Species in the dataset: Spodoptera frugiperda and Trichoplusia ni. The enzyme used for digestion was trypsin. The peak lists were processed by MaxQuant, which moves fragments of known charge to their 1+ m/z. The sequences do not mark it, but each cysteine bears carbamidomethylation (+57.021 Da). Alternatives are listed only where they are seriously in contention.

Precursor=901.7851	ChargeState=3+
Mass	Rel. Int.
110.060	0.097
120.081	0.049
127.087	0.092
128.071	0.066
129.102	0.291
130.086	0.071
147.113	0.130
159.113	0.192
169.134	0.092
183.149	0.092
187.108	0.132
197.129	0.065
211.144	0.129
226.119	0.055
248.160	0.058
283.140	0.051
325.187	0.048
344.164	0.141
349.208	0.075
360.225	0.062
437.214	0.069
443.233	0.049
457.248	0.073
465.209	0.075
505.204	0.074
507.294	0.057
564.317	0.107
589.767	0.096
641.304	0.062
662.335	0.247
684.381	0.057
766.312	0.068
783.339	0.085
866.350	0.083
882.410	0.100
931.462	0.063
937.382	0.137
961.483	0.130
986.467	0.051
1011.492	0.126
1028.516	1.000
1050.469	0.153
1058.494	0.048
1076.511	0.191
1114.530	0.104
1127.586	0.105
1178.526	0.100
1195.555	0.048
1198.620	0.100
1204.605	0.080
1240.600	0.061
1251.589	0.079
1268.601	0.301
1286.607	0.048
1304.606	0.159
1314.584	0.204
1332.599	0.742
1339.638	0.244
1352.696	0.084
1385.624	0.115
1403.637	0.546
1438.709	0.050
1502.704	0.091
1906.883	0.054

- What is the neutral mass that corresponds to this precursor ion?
  That works out to 2702.333 Da: (m/z − 1.00728) × 3.

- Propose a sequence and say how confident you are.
  * LPVM(ox)VQINTSAEEAKN(deam)GIEPSETTK (prob. 99%)

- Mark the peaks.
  {"129.10": "y1-18", "130.09": "y1-17", "147.11": "y1", "183.15": "a2", "211.14": "b2", "248.16": "y2", "349.21": "y3", "457.25": "b4", "662.34": "y6", "684.38": "b6", "961.48": "y9", "1058.49": "y10-18", "1076.51": "y10", "1204.61": "y11", "1906.88": "y18"}